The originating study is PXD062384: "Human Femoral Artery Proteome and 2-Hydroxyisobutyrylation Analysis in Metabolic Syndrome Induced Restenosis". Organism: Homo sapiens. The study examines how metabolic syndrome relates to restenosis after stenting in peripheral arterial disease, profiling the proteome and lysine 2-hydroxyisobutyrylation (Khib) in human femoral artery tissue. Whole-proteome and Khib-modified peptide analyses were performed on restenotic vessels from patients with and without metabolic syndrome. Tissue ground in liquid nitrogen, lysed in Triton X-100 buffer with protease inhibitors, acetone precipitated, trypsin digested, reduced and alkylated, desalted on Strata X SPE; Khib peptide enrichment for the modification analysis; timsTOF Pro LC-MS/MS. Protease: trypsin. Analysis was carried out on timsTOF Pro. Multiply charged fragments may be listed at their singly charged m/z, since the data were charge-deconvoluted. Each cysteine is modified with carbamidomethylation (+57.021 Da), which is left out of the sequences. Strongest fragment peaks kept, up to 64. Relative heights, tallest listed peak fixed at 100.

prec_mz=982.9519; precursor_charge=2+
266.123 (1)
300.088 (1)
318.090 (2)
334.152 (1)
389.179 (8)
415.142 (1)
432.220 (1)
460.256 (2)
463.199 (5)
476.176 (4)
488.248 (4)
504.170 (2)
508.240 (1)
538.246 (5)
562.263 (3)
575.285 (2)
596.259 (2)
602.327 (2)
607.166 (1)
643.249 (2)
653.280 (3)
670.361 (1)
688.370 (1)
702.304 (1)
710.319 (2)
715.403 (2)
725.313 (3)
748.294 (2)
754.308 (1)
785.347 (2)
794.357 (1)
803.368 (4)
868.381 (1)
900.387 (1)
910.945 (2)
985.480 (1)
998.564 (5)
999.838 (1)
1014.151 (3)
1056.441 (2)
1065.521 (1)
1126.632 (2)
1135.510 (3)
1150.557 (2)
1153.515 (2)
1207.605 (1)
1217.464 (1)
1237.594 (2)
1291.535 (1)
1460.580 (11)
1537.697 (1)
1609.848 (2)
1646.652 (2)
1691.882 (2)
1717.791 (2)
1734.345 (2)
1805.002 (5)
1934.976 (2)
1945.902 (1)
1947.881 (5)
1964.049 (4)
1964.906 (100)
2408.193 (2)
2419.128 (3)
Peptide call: HQDFN(deam)SAVQLVENFCR
Confidence in the match: 0.40
Next best: HQ(deam)DFNSAVQLVENFCR [0.05]
Same sequence; the site is what is uncertain.
Peaks accounted for (top candidate): y4 (596.259) | y5 (725.313) | y8 (1065.521) | b2 (266.123) | b5 (643.249) | b8 (900.387) | b10-18^2 (562.263) | precursor (1964.906)